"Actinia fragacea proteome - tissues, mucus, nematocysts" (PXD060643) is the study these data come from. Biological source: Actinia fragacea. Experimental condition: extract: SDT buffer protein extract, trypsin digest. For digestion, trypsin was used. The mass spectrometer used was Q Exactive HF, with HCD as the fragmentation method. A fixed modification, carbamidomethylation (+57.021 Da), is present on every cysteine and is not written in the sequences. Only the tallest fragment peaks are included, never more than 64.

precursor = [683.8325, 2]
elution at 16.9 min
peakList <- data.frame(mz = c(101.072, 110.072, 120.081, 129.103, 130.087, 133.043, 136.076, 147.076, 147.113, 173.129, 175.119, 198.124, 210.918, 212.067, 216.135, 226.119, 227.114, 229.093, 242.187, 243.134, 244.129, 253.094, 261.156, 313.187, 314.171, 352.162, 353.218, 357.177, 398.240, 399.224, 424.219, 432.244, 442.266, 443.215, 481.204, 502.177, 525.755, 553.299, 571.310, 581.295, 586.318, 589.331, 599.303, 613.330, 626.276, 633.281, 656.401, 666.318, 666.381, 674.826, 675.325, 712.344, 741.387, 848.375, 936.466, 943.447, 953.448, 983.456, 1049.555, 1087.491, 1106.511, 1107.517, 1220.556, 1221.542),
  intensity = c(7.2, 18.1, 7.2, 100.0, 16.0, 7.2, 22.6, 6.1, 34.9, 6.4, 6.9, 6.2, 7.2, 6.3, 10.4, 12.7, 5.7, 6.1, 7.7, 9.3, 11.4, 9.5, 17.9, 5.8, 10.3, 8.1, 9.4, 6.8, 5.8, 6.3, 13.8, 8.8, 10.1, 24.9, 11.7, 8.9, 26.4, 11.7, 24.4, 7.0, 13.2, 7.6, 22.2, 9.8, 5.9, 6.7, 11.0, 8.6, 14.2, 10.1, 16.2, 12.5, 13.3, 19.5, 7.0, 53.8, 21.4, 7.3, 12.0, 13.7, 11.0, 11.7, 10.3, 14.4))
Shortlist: {"ERDVLQSDYNK": 0.99}
Cleavages seen: 5 of 10 | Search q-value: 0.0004 | Source protein: Alpha-taxilin-like (LOC116286953, A0A6P8GYW7) | Location: 116-126 | Neutral mass: 1365.650 Da | Order taken from the database: E1-L5, S7-D8
Interpreted peaks:
| m/z | ion |
|---|---|
| 147.113 | y1 |
| 261.156 | y2 |
| 424.219 | y3 |
| 626.276 | y5 |
| 613.330 | b5 |
| 741.387 | b6 |
| 943.447 | b8 |
| 1106.511 | b9 |
| 1220.556 | b10 |
| 129.103 | y1-H2O |
| 130.087 | y1-NH3 |
| 244.129 | y2-NH3 |
| 674.826 | precursor-H2O++ |
| 675.325 | precursor-NH3++ |
| 101.072 | imm Q |
| 136.076 | imm Y |
| 1107.517 | b9 M+1 |